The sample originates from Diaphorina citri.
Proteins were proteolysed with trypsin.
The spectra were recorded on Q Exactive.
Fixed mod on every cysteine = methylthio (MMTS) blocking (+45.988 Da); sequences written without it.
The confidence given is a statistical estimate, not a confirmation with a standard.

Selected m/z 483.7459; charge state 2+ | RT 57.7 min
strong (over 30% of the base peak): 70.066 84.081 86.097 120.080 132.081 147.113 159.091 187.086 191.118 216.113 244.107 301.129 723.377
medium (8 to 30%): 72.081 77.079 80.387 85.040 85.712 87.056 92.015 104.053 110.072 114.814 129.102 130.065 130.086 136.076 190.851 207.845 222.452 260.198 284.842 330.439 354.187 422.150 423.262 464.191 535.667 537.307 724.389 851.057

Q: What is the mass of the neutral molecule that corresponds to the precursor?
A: The calculation (m/z − 1.00728) × 2 returns 965.477 Da.

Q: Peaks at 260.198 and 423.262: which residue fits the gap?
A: A residue mass of 163.063, that of tyrosine (Y), matches the observed gap of 163.064.

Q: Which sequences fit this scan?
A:
1. GWWNYLK: confident

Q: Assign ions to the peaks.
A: 84.08 [immonium K-NH3] | 86.10 [immonium L/I] | 87.06 [immonium N] | 129.10 [y1-H2O] | 130.09 [y1-NH3] | 136.08 [immonium Y] | 147.11 [y1] | 159.09 [immonium W] | 216.11 [a2] | 244.11 [b2] | 260.20 [y2] | 423.26 [y3] | 464.19 [int(WNY)] | 537.31 [y4] | 723.38 [y5]